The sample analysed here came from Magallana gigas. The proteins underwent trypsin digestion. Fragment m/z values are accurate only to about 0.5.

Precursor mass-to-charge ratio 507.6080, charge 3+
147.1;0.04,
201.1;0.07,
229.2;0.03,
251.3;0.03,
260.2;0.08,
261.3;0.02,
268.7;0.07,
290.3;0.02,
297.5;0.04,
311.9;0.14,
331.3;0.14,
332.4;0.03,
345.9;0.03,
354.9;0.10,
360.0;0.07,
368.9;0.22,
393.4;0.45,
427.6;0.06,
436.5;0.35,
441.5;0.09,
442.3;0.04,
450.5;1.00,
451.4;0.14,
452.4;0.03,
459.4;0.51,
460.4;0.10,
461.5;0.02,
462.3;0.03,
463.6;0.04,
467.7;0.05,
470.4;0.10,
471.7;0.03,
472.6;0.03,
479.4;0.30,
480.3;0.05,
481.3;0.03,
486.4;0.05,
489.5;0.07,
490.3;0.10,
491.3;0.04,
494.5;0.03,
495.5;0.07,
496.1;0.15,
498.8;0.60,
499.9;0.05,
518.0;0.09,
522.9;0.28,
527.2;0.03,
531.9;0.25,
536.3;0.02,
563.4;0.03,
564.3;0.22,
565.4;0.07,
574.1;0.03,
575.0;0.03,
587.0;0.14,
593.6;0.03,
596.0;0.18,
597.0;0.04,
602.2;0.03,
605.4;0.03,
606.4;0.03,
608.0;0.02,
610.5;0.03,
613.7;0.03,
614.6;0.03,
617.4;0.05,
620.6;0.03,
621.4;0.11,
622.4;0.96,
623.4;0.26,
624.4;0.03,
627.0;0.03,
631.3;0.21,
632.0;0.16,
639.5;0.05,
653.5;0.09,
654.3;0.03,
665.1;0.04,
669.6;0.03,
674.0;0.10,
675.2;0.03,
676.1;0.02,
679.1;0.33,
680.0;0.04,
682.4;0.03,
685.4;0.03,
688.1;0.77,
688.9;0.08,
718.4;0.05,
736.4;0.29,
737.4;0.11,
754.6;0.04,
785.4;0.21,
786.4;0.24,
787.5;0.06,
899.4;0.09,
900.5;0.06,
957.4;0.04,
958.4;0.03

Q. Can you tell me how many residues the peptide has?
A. It has 13 residues.

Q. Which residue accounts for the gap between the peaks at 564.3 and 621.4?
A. The step is 57.1; glycine (G) has residue mass 57.0 and matches it.

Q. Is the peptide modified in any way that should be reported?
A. No, there is none to report.

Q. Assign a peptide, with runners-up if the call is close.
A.
1) LHSLLGDYYQALK	0.99

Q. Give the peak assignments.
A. 147.1 = y1 | 260.2 = y2 | 331.3 = y3 | 459.4 = y4 | 622.4 = y5 | 785.4 = y6 | 393.4 = y6++ | 957.4 = y8 | 479.4 = y8++ | 251.3 = b2 | 564.3 = b5 | 621.4 = b6 | 736.4 = b7 | 368.9 = b7++ | 899.4 = b8 | 450.5 = b8++ | 531.9 = b9++ | 596.0 = b10++ | 631.3 = b11++ | 688.1 = b12++ | 605.4 = y5-NH3 | 718.4 = b7-H2O | 522.9 = b9-H2O++ | 587.0 = b10-H2O++ | 679.1 = b12-H2O++ | 460.4 = y4 13C | 565.4 = b5 13C | 623.4 = y5 13C | 737.4 = b7 13C | 958.4 = y8 13C

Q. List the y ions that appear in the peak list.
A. y1, y2, y3, y4, y5, y6 and y8.

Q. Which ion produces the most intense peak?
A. Identity of m/z 450.5: b8++ - the first 8 residues (LHSLLGDY), charge 2+.

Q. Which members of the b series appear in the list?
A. b2, b5, b6, b7, b8, b9, b10, b11 and b12.